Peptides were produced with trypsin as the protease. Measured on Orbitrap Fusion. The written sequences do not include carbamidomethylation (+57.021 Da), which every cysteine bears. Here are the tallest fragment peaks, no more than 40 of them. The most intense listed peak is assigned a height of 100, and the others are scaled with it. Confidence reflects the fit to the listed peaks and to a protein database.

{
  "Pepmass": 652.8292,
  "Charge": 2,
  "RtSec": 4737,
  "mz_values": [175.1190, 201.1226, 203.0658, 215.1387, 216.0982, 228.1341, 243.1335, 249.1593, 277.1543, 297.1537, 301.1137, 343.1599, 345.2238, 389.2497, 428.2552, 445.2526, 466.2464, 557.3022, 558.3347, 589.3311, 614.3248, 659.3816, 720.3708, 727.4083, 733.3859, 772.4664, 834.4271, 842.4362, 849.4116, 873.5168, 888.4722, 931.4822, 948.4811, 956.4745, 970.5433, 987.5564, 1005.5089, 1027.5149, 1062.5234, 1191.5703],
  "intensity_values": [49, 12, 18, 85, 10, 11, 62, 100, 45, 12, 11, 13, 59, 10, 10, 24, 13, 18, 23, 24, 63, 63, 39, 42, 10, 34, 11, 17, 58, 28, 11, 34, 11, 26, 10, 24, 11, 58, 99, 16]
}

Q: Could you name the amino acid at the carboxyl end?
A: Arginine, R.

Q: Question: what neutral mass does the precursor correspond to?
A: By the relation M = (m/z − 1.00728) × 2, M is 1303.644 Da.

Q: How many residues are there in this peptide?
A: 12 residues long.

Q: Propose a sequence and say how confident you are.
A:
1. LEGGVEMAETIR: very strong

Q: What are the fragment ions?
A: 175.1190 (y1) | 215.1387 (a2) | 243.1335 (b2) | 343.1599 (internal EGGV) | 389.2497 (y3) | 589.3311 (y5) | 720.3708 (y6) | 849.4116 (y7) | 948.4811 (y8) | 1005.5089 (y9) | 1062.5234 (y10) | 1191.5703 (y11)
Likely also present: YLANDLGPDGIR/2 at m/z 652.33, with 277.1543 (b2) | 345.2238 (y3) | 557.3022 (y5) | 614.3248 (y6) | 727.4083 (y7) | 842.4362 (y8) | 956.4745 (y9) | 1027.5149 (y10)